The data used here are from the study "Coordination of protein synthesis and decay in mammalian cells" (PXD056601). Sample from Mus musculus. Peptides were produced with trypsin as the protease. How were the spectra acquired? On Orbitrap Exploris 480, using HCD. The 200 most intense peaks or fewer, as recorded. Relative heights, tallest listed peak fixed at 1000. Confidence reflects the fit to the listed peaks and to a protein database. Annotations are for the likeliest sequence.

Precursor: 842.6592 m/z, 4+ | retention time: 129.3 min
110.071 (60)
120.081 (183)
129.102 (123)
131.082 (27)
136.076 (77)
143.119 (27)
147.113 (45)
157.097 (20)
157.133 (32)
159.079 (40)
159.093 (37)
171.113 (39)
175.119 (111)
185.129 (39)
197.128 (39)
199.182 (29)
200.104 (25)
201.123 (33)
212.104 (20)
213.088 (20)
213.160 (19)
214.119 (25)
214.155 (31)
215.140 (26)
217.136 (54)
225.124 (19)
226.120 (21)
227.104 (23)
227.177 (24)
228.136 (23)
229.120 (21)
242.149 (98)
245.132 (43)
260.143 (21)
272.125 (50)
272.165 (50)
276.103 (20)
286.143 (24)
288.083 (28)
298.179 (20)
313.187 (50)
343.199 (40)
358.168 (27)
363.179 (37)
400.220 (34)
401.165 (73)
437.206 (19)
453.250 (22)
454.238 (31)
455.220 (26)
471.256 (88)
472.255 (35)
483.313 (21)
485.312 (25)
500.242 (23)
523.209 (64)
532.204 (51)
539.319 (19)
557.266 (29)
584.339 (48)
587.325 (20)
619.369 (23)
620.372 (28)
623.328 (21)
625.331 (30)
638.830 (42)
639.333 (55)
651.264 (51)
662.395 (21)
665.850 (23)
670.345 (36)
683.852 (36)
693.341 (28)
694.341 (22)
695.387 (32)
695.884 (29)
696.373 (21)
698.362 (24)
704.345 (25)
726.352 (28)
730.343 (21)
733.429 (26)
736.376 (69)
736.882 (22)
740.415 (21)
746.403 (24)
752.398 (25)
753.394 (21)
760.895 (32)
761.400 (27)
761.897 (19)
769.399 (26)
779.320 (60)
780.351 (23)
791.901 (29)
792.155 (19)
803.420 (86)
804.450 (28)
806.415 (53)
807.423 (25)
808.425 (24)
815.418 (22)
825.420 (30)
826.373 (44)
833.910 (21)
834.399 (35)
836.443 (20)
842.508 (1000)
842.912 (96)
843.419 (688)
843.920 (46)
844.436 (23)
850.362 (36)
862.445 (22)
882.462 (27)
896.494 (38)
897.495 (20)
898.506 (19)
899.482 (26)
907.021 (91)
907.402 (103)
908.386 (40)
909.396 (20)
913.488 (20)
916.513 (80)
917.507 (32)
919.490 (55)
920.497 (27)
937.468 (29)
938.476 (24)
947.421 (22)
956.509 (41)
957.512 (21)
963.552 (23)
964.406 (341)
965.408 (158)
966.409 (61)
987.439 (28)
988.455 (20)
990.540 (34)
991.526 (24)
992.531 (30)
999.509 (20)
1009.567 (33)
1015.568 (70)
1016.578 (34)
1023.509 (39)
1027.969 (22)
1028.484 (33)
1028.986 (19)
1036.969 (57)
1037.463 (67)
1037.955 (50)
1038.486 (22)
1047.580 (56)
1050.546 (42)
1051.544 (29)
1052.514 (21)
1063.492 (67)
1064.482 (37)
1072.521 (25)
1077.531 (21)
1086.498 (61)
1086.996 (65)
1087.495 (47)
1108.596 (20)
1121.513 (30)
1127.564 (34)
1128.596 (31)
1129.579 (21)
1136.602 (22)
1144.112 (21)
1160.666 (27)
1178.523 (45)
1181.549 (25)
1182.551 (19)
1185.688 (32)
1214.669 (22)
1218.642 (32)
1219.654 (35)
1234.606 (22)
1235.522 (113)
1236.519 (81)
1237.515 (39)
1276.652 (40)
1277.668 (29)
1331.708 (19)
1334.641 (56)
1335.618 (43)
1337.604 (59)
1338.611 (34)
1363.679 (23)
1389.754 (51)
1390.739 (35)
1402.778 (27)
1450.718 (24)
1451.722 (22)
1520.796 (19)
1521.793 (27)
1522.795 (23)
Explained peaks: 175.12 [y1] | 363.18 [y3] | 523.21 [y4] | 651.26 [y5] | 779.32 [y6] | 850.36 [y7] | 907.40 [y8] | 964.41 [y9] | 1063.49 [y10] | 1178.52 [y11] | 1235.52 [y12] | 159.08 [b2] | 272.17 [b3] | 400.22 [b4] | 471.26 [b5] | 584.34 [b6] | 740.42 [b8] | 1276.65 [b13] | 638.83 [b13++] | 1389.75 [b14] | 695.39 [b14++] | 1520.80 [b15] | 760.90 [b15++] | 453.25 [b5-H2O] | 454.24 [b5-NH3] | 752.40 [b15-NH3++] | 131.08 [a2] | 214.12 [VGG internal] | 242.15 [AIG internal] | 272.13 [VGD internal] | 288.08 [GDD internal] | 313.19 [ALQ internal] | 401.17 [IGDD internal] | 110.07 [Imm-H] | 472.26 [b5 isotope] | 639.33 [b13++ isotope] | 695.88 [b14++ isotope] | 761.40 [b15++ isotope] | 761.90 [b15++ 2nd isotope] | 965.41 [y9 isotope] | 966.41 [y9 2nd isotope] | 1236.52 [y12 isotope] | 1237.52 [y12 2nd isotope] | 1521.79 [b15 isotope] | 1522.80 [b15 2nd isotope]
Possible peptides:
1. SALQAIGVEAHQAIMIGDDIVGDVGGAQQC(+57.02)GMR - 0.99
Formula: C139H231N43O48S3; Monoisotopic mass: 3366.6119 Da; Intensity explained: 27%; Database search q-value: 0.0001; Order not fixed by the main ion series: S1-A2, G7-V8, E9-A13, I16-V21, G31-M32